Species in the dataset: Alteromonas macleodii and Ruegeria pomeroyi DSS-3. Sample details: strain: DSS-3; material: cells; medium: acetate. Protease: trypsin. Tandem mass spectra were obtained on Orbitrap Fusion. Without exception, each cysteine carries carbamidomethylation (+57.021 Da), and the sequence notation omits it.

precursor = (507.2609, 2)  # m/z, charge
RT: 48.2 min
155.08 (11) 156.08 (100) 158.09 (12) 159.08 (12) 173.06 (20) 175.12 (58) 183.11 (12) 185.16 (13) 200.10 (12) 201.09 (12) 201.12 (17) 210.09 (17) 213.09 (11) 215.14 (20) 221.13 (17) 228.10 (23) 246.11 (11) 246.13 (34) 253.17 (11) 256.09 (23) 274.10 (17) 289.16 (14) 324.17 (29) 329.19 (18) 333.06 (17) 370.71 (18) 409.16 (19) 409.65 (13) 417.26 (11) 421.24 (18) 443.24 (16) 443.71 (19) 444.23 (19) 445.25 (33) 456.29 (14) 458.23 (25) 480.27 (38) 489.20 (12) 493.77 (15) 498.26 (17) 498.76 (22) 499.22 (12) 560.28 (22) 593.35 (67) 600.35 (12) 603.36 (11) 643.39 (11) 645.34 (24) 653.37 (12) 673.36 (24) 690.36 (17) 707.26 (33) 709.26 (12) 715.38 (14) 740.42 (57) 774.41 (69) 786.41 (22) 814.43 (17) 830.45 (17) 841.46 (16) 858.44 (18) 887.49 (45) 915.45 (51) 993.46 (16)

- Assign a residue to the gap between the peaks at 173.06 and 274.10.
  Gap 101.04: threonine (T), residue mass 101.05.

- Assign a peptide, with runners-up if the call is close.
  N[Deamidated]GTFIRPAH
Confidence in the match: 0.95
Could also be: n/a

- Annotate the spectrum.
  y1+ (156.08), y5+ (593.35), y6+ (740.42), y4+ (480.27), y3+ (324.17), b3-H2O+ (256.09), b2+ (173.06), y6++ (370.71), y7++ (421.24), b8+ (858.44), b3+ (274.10), b6+ (690.36), parent-H2O++ (498.26), a8+ (830.45), y7+ (841.46), int FIR (417.26), a3+ (246.11)

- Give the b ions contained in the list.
  b2, b3, b6 and b8.

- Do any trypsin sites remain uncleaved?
  No.